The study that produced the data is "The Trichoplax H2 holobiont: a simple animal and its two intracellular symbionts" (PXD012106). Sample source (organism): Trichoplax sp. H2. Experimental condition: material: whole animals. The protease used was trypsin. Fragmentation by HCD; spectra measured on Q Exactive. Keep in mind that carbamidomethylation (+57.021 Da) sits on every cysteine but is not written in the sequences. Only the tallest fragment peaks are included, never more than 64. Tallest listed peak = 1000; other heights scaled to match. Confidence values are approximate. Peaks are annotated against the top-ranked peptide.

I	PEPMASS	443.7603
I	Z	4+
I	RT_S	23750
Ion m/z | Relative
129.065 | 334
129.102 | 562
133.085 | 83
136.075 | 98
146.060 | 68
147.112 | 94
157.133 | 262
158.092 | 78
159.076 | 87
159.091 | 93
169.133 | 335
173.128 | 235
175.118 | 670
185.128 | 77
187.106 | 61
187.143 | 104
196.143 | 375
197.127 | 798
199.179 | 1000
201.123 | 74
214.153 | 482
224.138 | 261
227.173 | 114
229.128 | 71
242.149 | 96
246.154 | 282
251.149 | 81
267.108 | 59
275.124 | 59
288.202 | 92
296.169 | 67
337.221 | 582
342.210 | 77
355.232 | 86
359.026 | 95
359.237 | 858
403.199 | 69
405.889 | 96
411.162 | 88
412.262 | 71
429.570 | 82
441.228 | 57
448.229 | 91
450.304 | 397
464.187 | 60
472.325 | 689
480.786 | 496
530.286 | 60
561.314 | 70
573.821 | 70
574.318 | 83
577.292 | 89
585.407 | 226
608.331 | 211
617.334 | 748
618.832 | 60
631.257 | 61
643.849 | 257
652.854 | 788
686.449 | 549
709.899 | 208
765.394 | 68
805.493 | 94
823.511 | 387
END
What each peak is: y1 +R (175.12); y2 +A (246.15); y3 +L (359.24); y4 +I (472.33); y5 +L (585.41); y6 +T (686.45); y7 +H (823.51); y7^2+ (412.26); y8^2+ +H (480.79); y10^2+ +GE (573.82); y11^2+ +S (617.33); y12^2+ +A (652.85); b2 +QI (242.15); b3 +L (355.23); y1-17 (158.09); y2-17 (229.13); y3-17 (342.21); y7-18 (805.49); y11-18^2+ (608.33); y12-18^2+ (643.85); b2-18 (224.14); b3-18 (337.22); b4-18 (450.30); a2 (214.15); internal IA-28 (157.13); internal AS (159.08); internal IA (185.13); internal IL-28 (199.18); internal IL (227.17); internal EH (267.11); internal HH (275.12); internal SGEH (411.16); y10^2+ M+1 (574.32)
Plausible peptides:
1) QILIASGEHHTLILAR [confident, 99%]
Formula: C79H134N24O22; Mass error: +0.9 ppm; Matched intensity: 69%; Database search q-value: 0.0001